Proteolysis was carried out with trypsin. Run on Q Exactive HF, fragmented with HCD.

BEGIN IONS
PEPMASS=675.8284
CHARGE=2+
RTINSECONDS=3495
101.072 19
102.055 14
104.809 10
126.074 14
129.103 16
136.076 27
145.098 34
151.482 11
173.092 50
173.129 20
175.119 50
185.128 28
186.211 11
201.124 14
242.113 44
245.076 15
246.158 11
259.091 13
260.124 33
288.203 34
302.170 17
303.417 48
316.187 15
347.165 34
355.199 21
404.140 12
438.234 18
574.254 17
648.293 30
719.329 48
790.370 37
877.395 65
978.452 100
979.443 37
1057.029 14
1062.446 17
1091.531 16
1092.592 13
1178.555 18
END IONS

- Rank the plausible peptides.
  TASLTSAASVDGN(deam)R (0.98)

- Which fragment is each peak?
  a2 = 145.098, b2 = 173.092, SL-28 internal = 173.129, y1 = 175.119, SL internal = 201.124, b3-18 = 242.113, b3 = 260.124, SLT internal = 302.170, y3 = 347.165, b4-18 = 355.199, y6 = 648.293, y7 = 719.329, y8 = 790.370, y9 = 877.395, y10 = 978.452, y11 = 1091.531, y12 = 1178.555

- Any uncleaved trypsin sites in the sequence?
  None.

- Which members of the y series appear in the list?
  y1, y3, y6, y7, y8, y9, y10, y11 and y12.